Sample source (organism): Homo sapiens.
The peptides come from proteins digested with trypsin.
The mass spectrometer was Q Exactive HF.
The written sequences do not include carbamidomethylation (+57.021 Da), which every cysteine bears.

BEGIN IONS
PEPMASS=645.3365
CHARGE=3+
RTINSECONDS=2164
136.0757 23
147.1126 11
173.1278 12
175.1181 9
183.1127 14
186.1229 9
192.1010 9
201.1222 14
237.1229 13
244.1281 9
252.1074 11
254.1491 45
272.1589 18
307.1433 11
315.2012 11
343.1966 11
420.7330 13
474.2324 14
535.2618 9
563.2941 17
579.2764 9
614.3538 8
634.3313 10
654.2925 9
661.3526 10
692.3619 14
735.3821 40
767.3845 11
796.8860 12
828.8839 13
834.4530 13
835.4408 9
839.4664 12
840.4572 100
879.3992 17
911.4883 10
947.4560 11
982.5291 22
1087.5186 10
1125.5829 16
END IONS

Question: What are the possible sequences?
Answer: YTYGKPVPGHVTVSICR
Confidence: 99%
Next best: -

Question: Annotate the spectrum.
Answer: 136.0757 Imm-Y, 175.1181 y1, 237.1229 a2, 254.1491 int. VPG, 535.2618 y4, 563.2941 y10^2, 634.3313 y5, 661.3526 y12^2, 735.3821 y6, 834.4530 y7, 835.4408 y15^2, 1125.5829 y10

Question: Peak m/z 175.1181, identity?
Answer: It is y1 at m/z 175.1181: the last residue (R), charge 1+.

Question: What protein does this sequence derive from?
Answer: Alpha-2-macroglobulin (A2M, P01023), residues 254 to 270.

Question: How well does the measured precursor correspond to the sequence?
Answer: We calculate m/z 645.3366, so the error is -0.2 ppm.